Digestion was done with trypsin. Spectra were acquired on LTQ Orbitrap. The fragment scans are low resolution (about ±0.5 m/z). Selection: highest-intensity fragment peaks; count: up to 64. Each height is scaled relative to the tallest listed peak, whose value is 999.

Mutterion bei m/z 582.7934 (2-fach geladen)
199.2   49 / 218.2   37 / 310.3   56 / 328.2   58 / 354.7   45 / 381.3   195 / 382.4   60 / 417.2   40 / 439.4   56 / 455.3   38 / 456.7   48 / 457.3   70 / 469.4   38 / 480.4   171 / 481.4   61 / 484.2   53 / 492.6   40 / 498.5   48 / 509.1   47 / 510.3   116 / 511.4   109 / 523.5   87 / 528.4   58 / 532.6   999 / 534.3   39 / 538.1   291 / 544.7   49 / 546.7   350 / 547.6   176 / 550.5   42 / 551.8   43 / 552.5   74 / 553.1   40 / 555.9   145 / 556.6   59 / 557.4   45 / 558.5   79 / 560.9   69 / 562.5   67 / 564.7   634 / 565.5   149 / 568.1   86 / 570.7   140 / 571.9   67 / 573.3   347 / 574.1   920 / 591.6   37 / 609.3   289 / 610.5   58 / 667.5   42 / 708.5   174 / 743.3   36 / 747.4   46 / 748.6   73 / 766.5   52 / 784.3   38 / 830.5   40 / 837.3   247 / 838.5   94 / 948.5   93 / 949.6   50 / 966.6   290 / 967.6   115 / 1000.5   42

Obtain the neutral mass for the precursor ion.
(m/z − 1.00728) × 2 = 1163.572 Da.

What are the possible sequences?
TPEEVEVYAK (confidence 0.99)

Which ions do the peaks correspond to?
ion	m/z
b2	199.2
y2	218.2
b3-18	310.3
b3	328.2
y3	381.3
y3+i	382.4
b4	457.3
y4	480.4
y4+i	481.4
y9-18^2	523.5
y9^2	532.6
prec-18^2	574.1
y5	609.3
y5+i	610.5
b6-18	667.5
y6	708.5
b7-18	766.5
y7	837.3
y7+i	838.5
y8-18	948.5
y8	966.6
y8+i	967.6
b9-18	1000.5